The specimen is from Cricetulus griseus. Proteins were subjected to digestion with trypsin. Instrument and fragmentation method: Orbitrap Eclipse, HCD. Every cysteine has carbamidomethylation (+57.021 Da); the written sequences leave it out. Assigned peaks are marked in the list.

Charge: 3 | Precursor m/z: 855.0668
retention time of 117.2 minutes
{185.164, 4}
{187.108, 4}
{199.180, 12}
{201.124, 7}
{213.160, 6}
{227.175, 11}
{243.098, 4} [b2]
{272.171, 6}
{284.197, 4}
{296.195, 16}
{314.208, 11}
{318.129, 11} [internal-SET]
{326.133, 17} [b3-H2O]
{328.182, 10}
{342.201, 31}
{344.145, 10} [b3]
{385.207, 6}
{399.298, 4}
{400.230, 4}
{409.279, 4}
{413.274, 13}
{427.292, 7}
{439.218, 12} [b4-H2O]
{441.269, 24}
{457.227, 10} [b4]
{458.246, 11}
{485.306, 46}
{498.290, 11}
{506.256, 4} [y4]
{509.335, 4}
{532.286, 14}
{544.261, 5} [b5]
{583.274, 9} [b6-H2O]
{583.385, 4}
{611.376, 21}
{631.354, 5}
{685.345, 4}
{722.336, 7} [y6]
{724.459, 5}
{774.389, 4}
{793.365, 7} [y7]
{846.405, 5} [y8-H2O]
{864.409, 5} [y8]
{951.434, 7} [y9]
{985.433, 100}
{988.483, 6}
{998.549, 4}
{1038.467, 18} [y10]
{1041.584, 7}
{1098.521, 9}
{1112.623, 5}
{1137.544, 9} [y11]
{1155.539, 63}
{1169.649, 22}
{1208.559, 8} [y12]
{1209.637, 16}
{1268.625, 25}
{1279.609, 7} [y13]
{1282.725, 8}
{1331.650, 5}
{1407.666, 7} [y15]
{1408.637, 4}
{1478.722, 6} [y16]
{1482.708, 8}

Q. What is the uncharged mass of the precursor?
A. 2562.179 Da [(m/z − 1.00728) × 3].

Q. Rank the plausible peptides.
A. [Acetyl]-AETLSGLGDAGAAGAAAVSSAASETETR
Confidence: highly likely
Likely interfering peptide: ILDVIGLPGEEDWPR/2 at m/z 854.94, with 227.18 b2, 272.17 y2, 342.20 b3, 441.27 b4, 611.38 b6, 724.46 b7, 985.43 y8, 1098.52 y9, 1155.54 y10, 1268.63 y11